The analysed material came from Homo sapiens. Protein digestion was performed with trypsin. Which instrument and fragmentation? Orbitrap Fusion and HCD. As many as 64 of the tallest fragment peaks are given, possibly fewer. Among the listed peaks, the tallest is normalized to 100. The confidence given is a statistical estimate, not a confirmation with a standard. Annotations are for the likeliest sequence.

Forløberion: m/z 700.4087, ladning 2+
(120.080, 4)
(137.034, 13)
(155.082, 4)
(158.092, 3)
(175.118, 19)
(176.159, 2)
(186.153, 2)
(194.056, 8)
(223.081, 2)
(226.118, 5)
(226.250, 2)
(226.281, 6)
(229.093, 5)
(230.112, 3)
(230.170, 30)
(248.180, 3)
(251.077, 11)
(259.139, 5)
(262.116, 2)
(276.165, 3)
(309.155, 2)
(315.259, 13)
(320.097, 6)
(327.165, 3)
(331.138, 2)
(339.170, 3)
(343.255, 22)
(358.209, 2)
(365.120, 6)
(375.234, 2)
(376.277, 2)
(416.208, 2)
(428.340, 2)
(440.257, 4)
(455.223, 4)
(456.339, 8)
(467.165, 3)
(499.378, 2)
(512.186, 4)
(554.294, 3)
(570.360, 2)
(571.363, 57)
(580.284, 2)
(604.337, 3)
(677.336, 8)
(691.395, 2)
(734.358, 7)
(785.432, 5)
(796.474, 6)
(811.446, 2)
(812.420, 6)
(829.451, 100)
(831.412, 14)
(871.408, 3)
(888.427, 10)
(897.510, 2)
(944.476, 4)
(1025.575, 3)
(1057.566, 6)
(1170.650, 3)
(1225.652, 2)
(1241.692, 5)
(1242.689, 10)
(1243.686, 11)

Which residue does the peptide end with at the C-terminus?
Arginine, symbol R.

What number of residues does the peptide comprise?
The peptide has 10 residues.

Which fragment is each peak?
158.092: y1-NH3; 175.118: y1; 226.118: internal PQ; 230.112: internal QT; 230.170: tag ion; 259.139: y2-NH3; 276.165: y2; 309.155: internal PQT-H2O; 315.259: a1; 327.165: internal PQT; 343.255: b1; 358.209: y3-NH3; 375.234: y3; 428.340: a2; 455.223: internal PQTQ; 456.339: b2; 554.294: internal PQTQV; 571.363: b3; 604.337: y5; 691.395: parent-H2O(2+); 796.474: b5; 811.446: y7-H2O; 812.420: y7-NH3; 829.451: y7; 897.510: b6; 944.476: y8; 1025.575: b7; 1057.566: y9

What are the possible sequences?
#1 (+229.16)-LIDPQTQVTR: 99%

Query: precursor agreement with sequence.
Theoretical m/z = 700.4090, thus error = -0.4 ppm.

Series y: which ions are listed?
y1, y2, y3, y5, y7, y8 and y9.

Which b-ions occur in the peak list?
b1, b2, b3, b5, b6 and b7.

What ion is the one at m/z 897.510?
What appears at m/z 897.510 is b6, namely the first 6 residues (LIDPQT), charge 1+.